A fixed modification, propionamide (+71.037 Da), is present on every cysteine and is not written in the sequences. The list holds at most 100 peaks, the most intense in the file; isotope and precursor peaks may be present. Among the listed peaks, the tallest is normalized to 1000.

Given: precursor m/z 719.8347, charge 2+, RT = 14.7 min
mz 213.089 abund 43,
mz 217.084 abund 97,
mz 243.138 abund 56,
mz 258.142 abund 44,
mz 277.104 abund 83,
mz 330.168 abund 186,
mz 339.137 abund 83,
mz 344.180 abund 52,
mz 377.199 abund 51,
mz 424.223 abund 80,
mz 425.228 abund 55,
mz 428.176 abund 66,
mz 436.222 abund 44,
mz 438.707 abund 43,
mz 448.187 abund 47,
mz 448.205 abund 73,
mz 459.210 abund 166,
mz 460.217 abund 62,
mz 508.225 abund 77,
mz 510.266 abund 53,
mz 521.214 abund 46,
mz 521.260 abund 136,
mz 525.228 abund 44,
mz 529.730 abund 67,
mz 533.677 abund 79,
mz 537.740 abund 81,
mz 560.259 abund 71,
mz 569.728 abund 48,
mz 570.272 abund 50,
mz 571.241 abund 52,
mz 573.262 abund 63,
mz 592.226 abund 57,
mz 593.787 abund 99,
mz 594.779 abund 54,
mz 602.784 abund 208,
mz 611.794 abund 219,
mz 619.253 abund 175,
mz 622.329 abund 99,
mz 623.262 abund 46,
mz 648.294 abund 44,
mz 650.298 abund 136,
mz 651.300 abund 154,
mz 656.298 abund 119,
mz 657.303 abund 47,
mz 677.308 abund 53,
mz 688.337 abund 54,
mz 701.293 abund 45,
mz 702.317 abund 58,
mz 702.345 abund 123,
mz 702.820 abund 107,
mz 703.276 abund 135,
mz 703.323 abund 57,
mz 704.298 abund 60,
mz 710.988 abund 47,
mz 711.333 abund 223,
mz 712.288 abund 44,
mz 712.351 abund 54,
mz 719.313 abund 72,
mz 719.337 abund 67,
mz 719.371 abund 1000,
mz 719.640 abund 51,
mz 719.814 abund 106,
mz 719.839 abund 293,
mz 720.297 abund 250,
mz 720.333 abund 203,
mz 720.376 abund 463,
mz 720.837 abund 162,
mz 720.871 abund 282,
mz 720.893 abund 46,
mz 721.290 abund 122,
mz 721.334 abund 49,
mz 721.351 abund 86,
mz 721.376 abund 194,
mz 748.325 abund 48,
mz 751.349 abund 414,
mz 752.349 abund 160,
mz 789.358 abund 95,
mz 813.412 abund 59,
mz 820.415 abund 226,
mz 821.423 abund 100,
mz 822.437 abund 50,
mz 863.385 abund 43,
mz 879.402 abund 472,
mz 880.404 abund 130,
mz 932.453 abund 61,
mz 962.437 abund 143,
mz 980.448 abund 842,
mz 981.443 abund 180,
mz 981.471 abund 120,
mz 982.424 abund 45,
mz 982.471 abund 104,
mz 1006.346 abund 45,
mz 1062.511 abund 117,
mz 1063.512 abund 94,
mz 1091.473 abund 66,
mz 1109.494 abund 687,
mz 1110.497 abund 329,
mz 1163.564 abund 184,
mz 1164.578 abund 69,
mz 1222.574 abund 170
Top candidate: SEIETQTEGSTEK (firm, 99%)
Molecular formula: C57H95N15O28
Theoretical neutral mass: 1437.6471 Da
Precursor error: +5.4 ppm
Intensity explained: 39%
Bond coverage: 8 of 12
From protein: Optineurin (OPTN, Q96CV9)
Residues: 272-284
Taxon: Homo sapiens
Neutral mass: 1437.655 Da
Interpreted peaks:
  217.084 b2
  258.142 y2-H2O
  330.168 b3
  344.180 IET internal
  377.199 y3
  459.210 b4
  460.217 b4 isotope
  521.260 y5
  560.259 b5
  602.784 y11-H2O^2+
  611.794 y11^2+
  650.298 y6
  751.349 y7
  752.349 y7 isotope
  789.358 b7
  879.402 y8
  880.404 y8 isotope
  962.437 y9-H2O
  980.448 y9
  981.443 y9 isotope
  1091.473 y10-H2O
  1109.494 y10
  1110.497 y10 isotope
  1222.574 y11

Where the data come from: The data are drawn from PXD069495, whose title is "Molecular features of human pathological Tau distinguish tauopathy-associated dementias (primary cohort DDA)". The specimen is from Homo sapiens. Recorded for this sample: material: cerebral cortex; clinical group: chronic traumatic encephalopathy; extract: sarkosyl-insoluble fraction. The proteins underwent trypsin digestion. Acquired on timsTOF Pro.